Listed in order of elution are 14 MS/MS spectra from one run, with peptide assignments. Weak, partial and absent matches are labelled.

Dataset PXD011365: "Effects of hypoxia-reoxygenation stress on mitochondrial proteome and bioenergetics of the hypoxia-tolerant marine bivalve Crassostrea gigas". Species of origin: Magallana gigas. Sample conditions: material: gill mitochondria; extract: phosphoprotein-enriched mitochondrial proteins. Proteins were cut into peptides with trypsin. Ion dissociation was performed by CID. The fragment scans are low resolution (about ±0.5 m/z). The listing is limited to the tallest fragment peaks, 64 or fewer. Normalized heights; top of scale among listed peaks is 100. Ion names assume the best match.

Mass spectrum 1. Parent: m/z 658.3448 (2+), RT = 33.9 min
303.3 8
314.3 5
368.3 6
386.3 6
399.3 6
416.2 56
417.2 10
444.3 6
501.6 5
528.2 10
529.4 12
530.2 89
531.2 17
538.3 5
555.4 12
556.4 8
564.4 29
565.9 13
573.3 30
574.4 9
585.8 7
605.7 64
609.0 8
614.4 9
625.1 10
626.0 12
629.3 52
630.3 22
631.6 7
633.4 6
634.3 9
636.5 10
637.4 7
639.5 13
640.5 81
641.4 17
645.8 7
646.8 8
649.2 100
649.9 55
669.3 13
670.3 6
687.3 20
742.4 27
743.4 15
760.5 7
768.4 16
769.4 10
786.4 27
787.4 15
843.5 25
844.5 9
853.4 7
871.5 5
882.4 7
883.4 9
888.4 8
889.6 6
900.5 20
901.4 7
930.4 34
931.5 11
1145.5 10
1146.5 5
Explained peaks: 416.2 (y4); 530.2 (y5); 629.3 (y6); 742.4 (y7); 843.5 (y8); 930.4 (y9); 1145.5 (y11); 573.3 (y11^2+); 609.0 (y12^2+); 386.3 (b4); 687.3 (b7); 786.4 (b8); 900.5 (b9); 399.3 (y4-17); 368.3 (b4-18); 669.3 (b7-18); 768.4 (b8-18); 882.4 (b9-18); 883.4 (b9-17); 649.2 (p-18^2+); 417.2 (y4 M+1); 531.2 (y5 M+1); 630.3 (y6 M+1); 743.4 (y7 M+1); 787.4 (b8 M+1); 844.5 (y8 M+1); 901.4 (b9 M+1); 931.5 (y9 M+1); 1146.5 (y11 M+1)
Best hit: VASQSTLVNPGDK, confident, 99%
Modified residues: none; Formula: C55H94N16O21; Precursor error: -2.2 ppm; Explained intensity: 58%; Neutral mass: 1314.675 Da; Peptide ends: one end was not made by the enzyme; Order taken from the database: S3-Q4, P10-K13

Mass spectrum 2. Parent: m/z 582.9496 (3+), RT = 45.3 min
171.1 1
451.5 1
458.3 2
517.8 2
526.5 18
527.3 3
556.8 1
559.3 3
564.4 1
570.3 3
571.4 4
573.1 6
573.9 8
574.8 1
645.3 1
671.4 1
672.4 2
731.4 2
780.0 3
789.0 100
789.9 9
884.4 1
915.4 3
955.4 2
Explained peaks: 731.4 (y14^2+); 789.0 (y15^2+); 526.5 (y15^3+); 171.1 (b2); 517.8 (b10^2+); 780.0 (y15-18^2+)
Best hit: AVN(+0.98)GDC(+57.02)TTTIVVGHSSK, tentative, 60%; or another sequence or form, tentative, 40%
Neutral mass: 1745.827 Da

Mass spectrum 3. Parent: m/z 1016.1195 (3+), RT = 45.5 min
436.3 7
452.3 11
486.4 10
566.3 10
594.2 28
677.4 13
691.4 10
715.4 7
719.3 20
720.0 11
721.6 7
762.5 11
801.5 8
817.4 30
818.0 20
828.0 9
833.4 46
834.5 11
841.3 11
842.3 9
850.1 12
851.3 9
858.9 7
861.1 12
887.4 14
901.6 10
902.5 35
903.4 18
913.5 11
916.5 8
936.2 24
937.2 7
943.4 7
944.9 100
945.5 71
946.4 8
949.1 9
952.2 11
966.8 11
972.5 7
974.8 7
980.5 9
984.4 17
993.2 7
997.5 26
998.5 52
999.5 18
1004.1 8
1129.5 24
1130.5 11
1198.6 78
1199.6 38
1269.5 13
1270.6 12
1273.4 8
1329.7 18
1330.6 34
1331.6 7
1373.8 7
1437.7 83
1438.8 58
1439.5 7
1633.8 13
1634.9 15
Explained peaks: 486.4 (y4); 1330.6 (y12); 715.4 (y13^2+); 944.9 (y17^2+); 801.5 (b8); 858.9 (b16^2+); 952.2 (b18^2+); 1329.7 (b25^2+); 997.5 (y9-18); 998.5 (y9-17); 936.2 (y17-18^2+); 850.1 (b16-18^2+); 887.4 (b17^2+ or y16^2+); 1273.4 (b12 or y11); 999.5 (y9-17 M+1); 1331.6 (y12 M+1)
Best hit: NSGQGDQNQQTDKDTVGEEPSN(+0.98)ETPIEK, doubtful, 25%; or another sequence or form, leaning, 75%
Neutral mass: 3045.337 Da

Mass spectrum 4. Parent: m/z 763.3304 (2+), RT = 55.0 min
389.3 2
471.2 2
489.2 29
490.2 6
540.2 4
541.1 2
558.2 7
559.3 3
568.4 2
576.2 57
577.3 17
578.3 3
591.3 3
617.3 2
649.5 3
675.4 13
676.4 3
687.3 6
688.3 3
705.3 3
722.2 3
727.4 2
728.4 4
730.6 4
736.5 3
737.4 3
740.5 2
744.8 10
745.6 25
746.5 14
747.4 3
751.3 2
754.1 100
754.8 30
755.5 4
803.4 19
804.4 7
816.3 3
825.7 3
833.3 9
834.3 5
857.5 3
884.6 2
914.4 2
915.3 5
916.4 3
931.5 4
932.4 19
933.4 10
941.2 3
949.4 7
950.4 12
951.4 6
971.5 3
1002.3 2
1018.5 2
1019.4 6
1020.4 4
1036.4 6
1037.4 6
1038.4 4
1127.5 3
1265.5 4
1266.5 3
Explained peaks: no ion series assigned
Best hit: unidentified
Neutral mass: 1524.646 Da

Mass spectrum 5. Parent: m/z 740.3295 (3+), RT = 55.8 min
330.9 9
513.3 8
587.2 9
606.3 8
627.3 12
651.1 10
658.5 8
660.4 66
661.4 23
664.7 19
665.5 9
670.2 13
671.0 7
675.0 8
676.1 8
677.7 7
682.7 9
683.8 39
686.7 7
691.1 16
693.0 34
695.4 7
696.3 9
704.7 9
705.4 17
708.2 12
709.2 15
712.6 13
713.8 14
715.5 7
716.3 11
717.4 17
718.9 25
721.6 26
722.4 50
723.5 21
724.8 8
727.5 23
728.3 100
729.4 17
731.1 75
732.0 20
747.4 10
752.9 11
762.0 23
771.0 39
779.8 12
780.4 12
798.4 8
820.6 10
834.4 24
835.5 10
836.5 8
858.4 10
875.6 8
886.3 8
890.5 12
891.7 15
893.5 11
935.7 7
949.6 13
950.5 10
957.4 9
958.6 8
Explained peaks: no ion series assigned
Best hit: unassigned
Neutral mass: 2217.967 Da

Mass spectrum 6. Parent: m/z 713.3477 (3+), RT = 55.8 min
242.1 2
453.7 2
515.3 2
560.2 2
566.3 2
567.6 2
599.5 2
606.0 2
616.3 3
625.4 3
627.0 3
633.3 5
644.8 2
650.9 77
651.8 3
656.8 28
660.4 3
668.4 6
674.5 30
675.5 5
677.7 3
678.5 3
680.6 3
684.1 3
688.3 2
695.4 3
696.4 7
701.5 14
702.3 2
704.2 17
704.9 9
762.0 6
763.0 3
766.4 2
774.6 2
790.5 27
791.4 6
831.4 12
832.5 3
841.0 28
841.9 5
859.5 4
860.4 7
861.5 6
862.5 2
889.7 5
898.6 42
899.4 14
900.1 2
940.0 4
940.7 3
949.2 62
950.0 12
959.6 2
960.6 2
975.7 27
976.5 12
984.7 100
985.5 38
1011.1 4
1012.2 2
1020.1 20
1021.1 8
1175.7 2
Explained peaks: 625.4 (y12^2+); 762.0 (y14^2+); 790.5 (y15^2+); 841.0 (y16^2+); 898.6 (y17^2+); 949.2 (y18^2+); 984.7 (y19^2+); 656.8 (y19^3+); 1020.1 (y20^2+); 242.1 (b3); 616.3 (b7); 660.4 (b13^2+); 975.7 (y19-18^2+); 831.4 (b17-18^2+); 674.5 (y20-18^3+ or y13^2+)
Best hit: VAATDTGC(+71.04)VDVESGSESALKK, tentative, 60%; or another sequence or form, tentative, 40%
Neutral mass: 2137.021 Da

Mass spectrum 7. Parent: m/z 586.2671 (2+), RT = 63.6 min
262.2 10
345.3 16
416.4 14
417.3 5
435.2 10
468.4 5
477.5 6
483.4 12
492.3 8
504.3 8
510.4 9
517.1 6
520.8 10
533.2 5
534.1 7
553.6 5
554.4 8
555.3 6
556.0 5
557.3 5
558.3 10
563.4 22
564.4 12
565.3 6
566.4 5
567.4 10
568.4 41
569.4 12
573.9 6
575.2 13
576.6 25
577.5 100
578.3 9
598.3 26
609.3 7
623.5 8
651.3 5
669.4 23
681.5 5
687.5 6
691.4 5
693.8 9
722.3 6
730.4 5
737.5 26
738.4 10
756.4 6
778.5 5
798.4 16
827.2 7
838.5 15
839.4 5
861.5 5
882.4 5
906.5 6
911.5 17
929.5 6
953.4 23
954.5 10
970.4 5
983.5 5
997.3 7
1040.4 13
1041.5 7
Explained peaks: 345.3 (y3); 416.4 (y4); 563.4 (y5); 737.5 (y6); 838.5 (y7); 953.4 (y8); 477.5 (y8^2+); 1040.4 (y9); 520.8 (y9^2+); 435.2 (b4); 609.3 (b5); 756.4 (b6); 577.5 (p-18^2+); 417.3 (y4 M+1); 738.4 (y6 M+1); 839.4 (y7 M+1); 954.5 (y8 M+1); 1041.5 (y9 M+1)
Best hit: MSDTC(+71.04)FAGIR, fairly confident, 90%
Modified residues: propionamide on C5; Formula: C48H78N14O16S2; Precursor error: +3.0 ppm; Explained intensity: 41%; Organism: Magallana gigas; Neutral mass: 1170.520 Da; Order taken from the database: G8-R10

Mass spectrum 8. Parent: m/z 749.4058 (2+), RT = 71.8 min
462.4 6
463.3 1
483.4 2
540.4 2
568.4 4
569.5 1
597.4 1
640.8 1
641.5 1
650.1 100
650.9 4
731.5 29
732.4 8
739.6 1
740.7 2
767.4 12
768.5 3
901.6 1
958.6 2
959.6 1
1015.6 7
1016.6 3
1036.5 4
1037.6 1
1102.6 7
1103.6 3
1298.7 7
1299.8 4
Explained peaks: 462.4 (y4); 731.5 (y7); 958.6 (y10); 1015.6 (y11); 1102.6 (y12); 1298.7 (y14); 650.1 (y14^2+); 767.4 (b9); 1036.5 (b12); 463.3 (y4 M+1); 732.4 (y7 M+1); 768.5 (b9 M+1); 959.6 (y10 M+1); 1016.6 (y11 M+1); 1037.6 (b12 M+1); 1103.6 (y12 M+1); 1299.8 (y14 M+1)
Best hit: AQPVSGGGIPATPFAK, fairly confident, 90%
Modified residues: none; Formula: C68H108N18O20; Precursor error: -1.1 ppm; Explained intensity: 91%; Neutral mass: 1496.797 Da; Peptide ends: one end was not made by the enzyme; Order taken from the database: A1-Q2, P3-V4, G7-I9, P10-T12, P13-K16

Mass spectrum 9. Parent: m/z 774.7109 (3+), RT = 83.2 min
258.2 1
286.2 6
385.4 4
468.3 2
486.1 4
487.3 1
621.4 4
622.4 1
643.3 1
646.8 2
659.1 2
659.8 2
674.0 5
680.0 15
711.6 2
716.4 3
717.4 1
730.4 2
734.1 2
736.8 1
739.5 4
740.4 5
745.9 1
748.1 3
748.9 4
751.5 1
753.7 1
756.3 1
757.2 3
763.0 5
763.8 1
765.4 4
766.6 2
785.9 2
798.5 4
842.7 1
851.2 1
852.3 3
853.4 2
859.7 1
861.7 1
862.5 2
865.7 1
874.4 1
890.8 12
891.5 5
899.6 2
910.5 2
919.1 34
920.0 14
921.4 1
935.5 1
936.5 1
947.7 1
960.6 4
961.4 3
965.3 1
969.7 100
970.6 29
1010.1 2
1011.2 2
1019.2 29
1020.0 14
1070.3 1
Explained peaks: 621.4 (y5); 890.8 (y15^2+); 919.1 (y16^2+); 969.7 (y17^2+); 1019.2 (y18^2+); 286.2 (b3); 385.4 (b4); 486.1 (b5); 960.6 (y17-18^2+); 487.3 (b5 M+1); 622.4 (y5 M+1)
Best hit: DGLVTGGQYNSHQGC(+71.04)LPYTIK, leaning, 70%; or another sequence or form, doubtful, 30%
Neutral mass: 2321.111 Da

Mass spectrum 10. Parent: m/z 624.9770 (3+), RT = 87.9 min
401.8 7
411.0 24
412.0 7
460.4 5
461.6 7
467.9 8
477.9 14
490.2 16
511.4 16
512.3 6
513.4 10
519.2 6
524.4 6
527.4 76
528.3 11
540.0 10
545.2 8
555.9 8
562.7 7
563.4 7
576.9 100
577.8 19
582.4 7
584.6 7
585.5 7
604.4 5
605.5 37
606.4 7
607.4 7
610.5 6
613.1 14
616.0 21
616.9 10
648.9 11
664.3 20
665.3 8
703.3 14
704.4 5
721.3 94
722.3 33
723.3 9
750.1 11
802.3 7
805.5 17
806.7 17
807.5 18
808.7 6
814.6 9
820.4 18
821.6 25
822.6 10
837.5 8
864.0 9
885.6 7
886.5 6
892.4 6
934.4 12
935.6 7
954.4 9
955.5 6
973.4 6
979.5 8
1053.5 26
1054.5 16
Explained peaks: 490.2 (y4); 664.3 (y6); 721.3 (y7); 820.4 (y8); 460.4 (y9^2+); 954.4 (b9); 477.9 (b9^2+); 1053.5 (b10); 527.4 (b10^2+); 576.9 (b11^2+); 605.5 (b12^2+); 648.9 (b13^2+); 750.1 (b15^2+); 814.6 (b16^2+); 864.0 (b17^2+); 703.3 (y7-18); 802.3 (y8-18); 805.5 (b16-18^2+); 665.3 (y6 M+1); 722.3 (y7 M+1); 955.5 (b9 M+1); 1054.5 (b10 M+1)
Best hit: VMN(+0.98)GHVPFAVVGSSDEVK, fairly confident, 85%; or another sequence or form, doubtful, 15%
Modified residues: deamidation on N3; Formula: C82H129N21O27S; Precursor error: +0.2 ppm; Explained intensity: 58%; Neutral mass: 1871.909 Da; Order taken from the database: V1-A9

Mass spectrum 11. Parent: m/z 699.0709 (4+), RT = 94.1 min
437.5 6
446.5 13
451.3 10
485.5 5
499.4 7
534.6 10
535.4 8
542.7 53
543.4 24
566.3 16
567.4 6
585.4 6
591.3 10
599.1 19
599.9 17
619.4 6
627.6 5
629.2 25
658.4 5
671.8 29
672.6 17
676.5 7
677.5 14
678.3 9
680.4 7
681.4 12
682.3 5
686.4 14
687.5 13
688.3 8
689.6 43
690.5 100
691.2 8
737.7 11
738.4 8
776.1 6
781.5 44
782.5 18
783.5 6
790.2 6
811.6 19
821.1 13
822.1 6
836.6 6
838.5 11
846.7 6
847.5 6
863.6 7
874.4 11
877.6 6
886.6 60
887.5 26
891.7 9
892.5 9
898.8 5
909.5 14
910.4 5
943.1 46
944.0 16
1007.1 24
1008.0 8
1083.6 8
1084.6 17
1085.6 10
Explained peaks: 451.3 (y3); 566.3 (y4); 781.5 (y6); 909.5 (y7); 863.6 (y14^2+); 811.6 (b6); 499.4 (b7^2+); 821.1 (b13^2+); 886.6 (b14^2+); 943.1 (b15^2+); 629.2 (b15^3+); 1007.1 (b16^2+); 892.5 (y7-17); 567.4 (y4 M+1); 782.5 (y6 M+1); 910.4 (y7 M+1)
Best hit: C(+57.02)QIHE(+14.02)EWAEGKEEMLQSQDYLR, leaning, 65%; or C(+57.02)QIHEE(+14.02)WAEGKEEMLQSQDYLR, doubtful, 15%; or another sequence or form, doubtful, 20%
The peaks do not settle the modification site.
Organism: Magallana gigas; Neutral mass: 2792.254 Da

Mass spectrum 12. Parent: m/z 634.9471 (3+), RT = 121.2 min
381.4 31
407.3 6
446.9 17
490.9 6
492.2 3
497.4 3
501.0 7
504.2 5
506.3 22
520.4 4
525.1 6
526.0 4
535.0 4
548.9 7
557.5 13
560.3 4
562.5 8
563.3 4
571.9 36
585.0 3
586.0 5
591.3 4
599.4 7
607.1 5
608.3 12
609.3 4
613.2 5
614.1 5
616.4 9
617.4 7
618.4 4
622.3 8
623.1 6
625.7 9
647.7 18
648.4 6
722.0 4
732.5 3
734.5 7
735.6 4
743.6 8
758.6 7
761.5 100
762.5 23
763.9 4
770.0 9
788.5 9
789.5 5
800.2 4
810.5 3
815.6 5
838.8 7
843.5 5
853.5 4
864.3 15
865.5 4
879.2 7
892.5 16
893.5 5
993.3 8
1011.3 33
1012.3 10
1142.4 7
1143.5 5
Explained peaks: 761.5 (y7); 381.4 (y7^2+); 892.5 (y8); 446.9 (y8^2+); 520.4 (y9^2+); 548.9 (y10^2+); 504.2 (b4); 591.3 (b5); 864.3 (b8); 1011.3 (b9); 506.3 (b9^2+); 1142.4 (b10); 571.9 (b10^2+); 770.0 (b14^2+); 993.3 (b9-18); 762.5 (y7 M+1); 893.5 (y8 M+1); 1012.3 (b9 M+1); 1143.5 (b10 M+1)
Best hit: C(+57.02)AE(+14.02)ESTDGFMPDLAFAK, doubtful, 15%; or C(+57.02)AEE(+14.02)STDGFMPDLAFAK, doubtful, 15%; or C(+57.02)AEESTD(+14.02)GFMPDLAFAK, doubtful, 5%; or another sequence or form, leaning, 65%
The peaks do not settle the modification site.
Neutral mass: 1901.819 Da

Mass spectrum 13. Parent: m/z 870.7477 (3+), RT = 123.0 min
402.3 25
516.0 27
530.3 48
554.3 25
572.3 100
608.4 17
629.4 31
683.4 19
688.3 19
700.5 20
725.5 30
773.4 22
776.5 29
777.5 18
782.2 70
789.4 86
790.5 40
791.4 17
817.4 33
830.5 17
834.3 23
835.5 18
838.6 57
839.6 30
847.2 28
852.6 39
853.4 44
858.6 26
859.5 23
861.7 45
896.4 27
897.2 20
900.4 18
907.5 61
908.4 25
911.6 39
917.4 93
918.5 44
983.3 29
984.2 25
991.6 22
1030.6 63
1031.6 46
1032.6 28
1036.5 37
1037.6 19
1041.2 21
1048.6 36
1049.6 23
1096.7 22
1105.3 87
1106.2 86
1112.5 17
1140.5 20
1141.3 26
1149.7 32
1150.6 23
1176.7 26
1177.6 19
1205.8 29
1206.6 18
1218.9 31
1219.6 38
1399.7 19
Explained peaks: 402.3 (y4); 530.3 (y5); 629.4 (y6); 789.4 (y7); 917.4 (y8); 1030.6 (y9); 572.3 (y10^2+); 782.2 (y14^2+); 896.4 (y16^2+); 1205.8 (y21^2+); 911.6 (b16^2+); 991.6 (b17^2+); 1041.2 (b18^2+); 1105.3 (b19^2+); 1140.5 (b20^2+); 1218.9 (b22^2+); 900.4 (y8-17); 725.5 (b13-18^2+); 847.2 (y22^3+ or b15^2+); 790.5 (y7 M+1); 918.5 (y8 M+1); 1031.6 (y9 M+1)
Best hit: AESIDEC(+71.04)DNKFGSILQC(+57.02)VQAGVR, leaning, 75%; or another sequence or form, doubtful, 25%
Neutral mass: 2609.221 Da

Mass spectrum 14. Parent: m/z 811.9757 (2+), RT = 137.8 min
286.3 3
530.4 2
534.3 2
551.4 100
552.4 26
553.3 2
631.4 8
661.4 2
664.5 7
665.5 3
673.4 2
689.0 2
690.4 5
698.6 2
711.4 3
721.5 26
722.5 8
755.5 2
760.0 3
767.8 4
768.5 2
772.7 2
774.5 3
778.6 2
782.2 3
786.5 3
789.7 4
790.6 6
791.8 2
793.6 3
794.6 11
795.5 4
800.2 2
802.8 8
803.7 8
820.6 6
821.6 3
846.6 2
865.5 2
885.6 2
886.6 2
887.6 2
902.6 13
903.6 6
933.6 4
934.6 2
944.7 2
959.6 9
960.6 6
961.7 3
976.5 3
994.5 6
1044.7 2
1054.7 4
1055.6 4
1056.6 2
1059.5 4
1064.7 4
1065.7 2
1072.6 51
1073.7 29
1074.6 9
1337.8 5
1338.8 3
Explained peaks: 286.3 (y2); 551.4 (y5); 664.5 (y6); 721.5 (y7); 820.6 (y8); 933.6 (y9); 1064.7 (y10); 755.5 (y14^2+); 690.4 (b6); 902.6 (b8); 959.6 (b9); 1072.6 (b10); 1337.8 (b13); 534.3 (y5-17); 673.4 (b6-17); 786.5 (b7-17); 885.6 (b8-17); 1054.7 (b10-18); 1044.7 (a10); 552.4 (y5 M+1); 665.5 (y6 M+1); 722.5 (y7 M+1); 821.6 (y8 M+1); 903.6 (b8 M+1); 934.6 (y9 M+1); 960.6 (b9 M+1); 1065.7 (y10 M+1); 1073.7 (b10 M+1); 1338.8 (b13 M+1)
Best hit: LLGQFMLVGIPPAPR(+14.02), fairly confident, 90%
Modified residues: methylation on R15; Formula: C77H127N19O17S; Precursor error: -0.6 ppm; Explained intensity: 73%; Neutral mass: 1621.937 Da; Order taken from the database: L2-F5, P11-A13, P14-R15